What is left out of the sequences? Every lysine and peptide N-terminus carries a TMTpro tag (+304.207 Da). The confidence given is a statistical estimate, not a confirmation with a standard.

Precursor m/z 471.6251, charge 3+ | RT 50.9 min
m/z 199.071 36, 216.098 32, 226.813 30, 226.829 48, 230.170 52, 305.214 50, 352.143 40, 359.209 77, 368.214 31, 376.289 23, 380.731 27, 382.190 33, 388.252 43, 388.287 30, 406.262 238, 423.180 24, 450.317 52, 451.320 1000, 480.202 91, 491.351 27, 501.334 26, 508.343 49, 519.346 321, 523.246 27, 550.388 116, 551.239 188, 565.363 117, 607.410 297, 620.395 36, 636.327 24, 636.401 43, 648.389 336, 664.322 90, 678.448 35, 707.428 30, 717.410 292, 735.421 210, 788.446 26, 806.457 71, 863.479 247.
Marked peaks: 451.320 y1 +K; 550.388 y2 +V; 607.410 y3 +G; 678.448 y4 +A; 406.262 b1 +T; 519.346 b2 +L; 648.389 b3 +E; 735.421 b4 +S; 806.457 b5 +A; 863.479 b6 +G; 501.334 b2-H2O; 717.410 b4-H2O; 788.446 b5-H2O; 491.351 a2; 620.395 a3; 707.428 a4; 216.098 int. SAG; 305.214 intact tag
Candidate: TLESAGVK (prob. 99%)
PTMs: only the fixed ones
Chemical formula: C50[13C]14H111N11[15N]4O19
Calculated mass: 1411.8532 Da
Mass error: +0.2 ppm
Explained intensity: 74%
Backbone bonds with an ion: 7 of 7
Neutral mass: 1411.853 Da
Stretches of unproven order: none

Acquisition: Protease used: trypsin. Tandem mass spectra were obtained on Orbitrap Fusion Lumos.